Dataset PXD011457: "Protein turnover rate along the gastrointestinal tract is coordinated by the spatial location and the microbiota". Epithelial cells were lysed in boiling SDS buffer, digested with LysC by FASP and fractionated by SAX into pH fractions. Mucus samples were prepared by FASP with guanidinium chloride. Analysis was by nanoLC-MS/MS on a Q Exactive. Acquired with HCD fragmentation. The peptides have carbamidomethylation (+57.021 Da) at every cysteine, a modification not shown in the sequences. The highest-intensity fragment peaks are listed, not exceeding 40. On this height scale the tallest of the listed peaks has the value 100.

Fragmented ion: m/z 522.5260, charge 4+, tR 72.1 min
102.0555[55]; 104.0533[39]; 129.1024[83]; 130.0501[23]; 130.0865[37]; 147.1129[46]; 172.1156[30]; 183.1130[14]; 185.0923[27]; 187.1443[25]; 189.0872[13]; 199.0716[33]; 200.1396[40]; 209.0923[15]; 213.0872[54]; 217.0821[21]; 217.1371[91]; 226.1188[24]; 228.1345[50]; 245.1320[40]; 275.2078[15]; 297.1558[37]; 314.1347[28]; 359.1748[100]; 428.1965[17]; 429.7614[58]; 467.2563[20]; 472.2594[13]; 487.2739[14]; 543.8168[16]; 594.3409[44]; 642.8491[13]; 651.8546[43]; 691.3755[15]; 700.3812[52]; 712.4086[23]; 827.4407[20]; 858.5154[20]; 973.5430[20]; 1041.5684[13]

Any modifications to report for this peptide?
No modifications to list.

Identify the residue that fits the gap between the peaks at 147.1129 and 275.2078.
The gap is 128.0949, which matches lysine (K), residue mass 128.0950.

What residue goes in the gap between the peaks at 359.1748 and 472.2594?
Here the gap is 113.0846, a match for leucine or isoleucine (L/I) with its residue mass of 113.0841.

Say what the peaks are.
mz,ion
147.1129,y1 +K
275.2078,y2 +K
858.5154,y7
429.7614,y7 2+
973.5430,y8 +D
487.2739,y8 2+
543.8168,y9 2+ +I
594.3409,y10 2+ +T
651.8546,y11 2+ +D
700.3812,y12 2+ +P
467.2563,y12 3+
245.1320,b2 +MI
359.1748,b3 +N
472.2594,b4 +L
129.1024,y1-H2O
130.0865,y1-NH3
642.8491,y11-H2O 2+
691.3755,y12-H2O 2+
217.1371,a2
185.0923,internal-PD-CO
189.0872,internal-SE-CO
199.0716,internal-SE-H2O
200.1396,internal-IN-CO
213.0872,internal-PD
217.0821,internal-SE
228.1345,internal-IN
314.1347,internal-SEP
102.0555,imm. E
104.0533,imm. M

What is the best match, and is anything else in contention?
MINLSEPDTIDERAINKK (confidence 0.99)

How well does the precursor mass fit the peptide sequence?
The m/z should be 522.5255 in theory, so the error is +1.0 ppm.

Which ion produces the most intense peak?
Ion: b3. m/z: 359.1748. Corresponds to the first 3 residues (MIN), charge 1+.